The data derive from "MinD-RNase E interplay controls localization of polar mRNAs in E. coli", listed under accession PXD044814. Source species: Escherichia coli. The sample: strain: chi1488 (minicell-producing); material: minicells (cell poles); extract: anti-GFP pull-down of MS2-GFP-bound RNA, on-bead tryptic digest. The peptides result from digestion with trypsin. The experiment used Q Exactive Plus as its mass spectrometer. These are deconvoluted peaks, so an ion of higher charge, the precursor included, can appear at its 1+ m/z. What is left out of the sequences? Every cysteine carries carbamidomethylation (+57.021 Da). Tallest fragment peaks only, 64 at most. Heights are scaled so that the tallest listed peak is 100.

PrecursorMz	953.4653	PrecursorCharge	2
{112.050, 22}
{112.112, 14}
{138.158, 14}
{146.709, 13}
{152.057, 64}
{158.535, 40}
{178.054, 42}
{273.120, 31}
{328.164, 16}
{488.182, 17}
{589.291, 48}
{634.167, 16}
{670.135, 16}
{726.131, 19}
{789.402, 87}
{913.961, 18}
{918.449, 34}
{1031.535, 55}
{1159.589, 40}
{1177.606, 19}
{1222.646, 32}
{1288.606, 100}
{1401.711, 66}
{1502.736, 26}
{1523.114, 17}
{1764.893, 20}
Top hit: SANMTLEQLESLNAEQK
How sure: 99%
Mods: none
Chemical formula: C78H132N22O31S
Explained intensity: 46%
Bonds covered: 8 of 16
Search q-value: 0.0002
Species: Escherichia coli
Observed mass: 1904.916 Da
Residues whose order the peaks leave open: S1-N3, M4-T5, L6-E7, S11-L12, N13-A14, E15-K17
Fragment ions:
* 589.291 = y5
* 789.402 = y7
* 918.449 = y8
* 1031.535 = y9
* 1159.589 = y10
* 1401.711 = y12
* 273.120 = b3
* 1502.736 = b14
* 488.182 = b5-NH3